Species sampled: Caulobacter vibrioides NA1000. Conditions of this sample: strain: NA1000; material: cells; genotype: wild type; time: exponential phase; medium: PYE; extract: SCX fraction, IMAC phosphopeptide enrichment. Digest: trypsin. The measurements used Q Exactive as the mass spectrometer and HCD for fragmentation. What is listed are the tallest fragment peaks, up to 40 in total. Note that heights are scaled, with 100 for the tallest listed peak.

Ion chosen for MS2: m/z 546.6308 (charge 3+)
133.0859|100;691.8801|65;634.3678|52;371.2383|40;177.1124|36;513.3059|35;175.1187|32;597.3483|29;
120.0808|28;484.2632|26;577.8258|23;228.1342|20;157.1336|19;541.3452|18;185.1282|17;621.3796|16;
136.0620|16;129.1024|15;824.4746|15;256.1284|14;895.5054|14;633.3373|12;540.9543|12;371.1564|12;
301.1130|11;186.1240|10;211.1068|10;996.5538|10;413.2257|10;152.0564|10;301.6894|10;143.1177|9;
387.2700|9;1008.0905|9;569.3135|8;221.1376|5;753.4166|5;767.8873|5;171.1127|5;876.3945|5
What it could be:
1) [Formyl]-NLDIETRFPHLVR | 0.70
Neutral mass: 1636.871 Da
Ions assigned:
ion	m/z
y11++	691.8801
y10++	634.3678
y8++	513.3059
y1	175.1187
immonium F	120.0808
y9++	577.8258
a2	228.1342
y5	621.3796
b2	256.1284
p-NH3+++	540.9543
b3	371.1564
y3	387.2700
y9-NH3++	569.3135